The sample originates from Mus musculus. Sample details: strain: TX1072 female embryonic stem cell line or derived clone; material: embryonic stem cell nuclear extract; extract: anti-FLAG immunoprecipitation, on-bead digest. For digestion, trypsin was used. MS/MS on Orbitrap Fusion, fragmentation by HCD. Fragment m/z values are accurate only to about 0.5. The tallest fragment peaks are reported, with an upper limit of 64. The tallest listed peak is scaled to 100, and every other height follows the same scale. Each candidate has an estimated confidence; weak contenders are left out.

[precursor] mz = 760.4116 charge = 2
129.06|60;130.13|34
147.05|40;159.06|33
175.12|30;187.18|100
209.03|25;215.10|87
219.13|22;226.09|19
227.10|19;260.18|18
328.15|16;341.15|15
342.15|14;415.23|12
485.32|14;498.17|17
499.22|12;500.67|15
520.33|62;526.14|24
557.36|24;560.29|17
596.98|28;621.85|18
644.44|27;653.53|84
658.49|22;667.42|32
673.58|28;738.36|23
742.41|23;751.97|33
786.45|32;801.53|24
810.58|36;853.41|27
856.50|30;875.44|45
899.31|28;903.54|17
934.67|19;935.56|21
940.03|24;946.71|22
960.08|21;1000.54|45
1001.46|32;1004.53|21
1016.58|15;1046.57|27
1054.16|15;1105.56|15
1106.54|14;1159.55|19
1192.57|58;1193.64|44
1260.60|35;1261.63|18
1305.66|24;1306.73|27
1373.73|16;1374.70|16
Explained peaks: y1-H2O = 129.06 | y1 = 147.05 | a2 = 187.18 | b2 = 215.10 | y2 = 260.18 | b3 = 328.15 | b4 = 415.23 | b5-H2O = 498.17 | y4 = 520.33 | y10++ = 596.98 | y11-H2O++ = 644.44 | y11++ = 653.53 | y5 = 667.42 | y6 = 738.36 | b8 = 853.41 | y7 = 875.44 | b9 = 1000.54 | b9 M+1 = 1001.46 | y8 = 1004.53 | y9 = 1105.56 | y10 = 1192.57 | y10 M+1 = 1193.64 | b11 = 1260.60 | b11 M+1 = 1261.63 | y11 = 1305.66 | b12 = 1373.73 | b12 M+1 = 1374.70
Likeliest peptide: TLLSTEHAFPYIK
Conf.: 99%
Lower-ranked matches: none close
Chemical formula: C72H110N16O20
Theoretical neutral mass: 1518.8082 Da
Mass error: +0.3 ppm
Intensity explained: 54%
Cleavages seen: 10 of 12
Stretches of unproven order: T1-L2, P10-Y11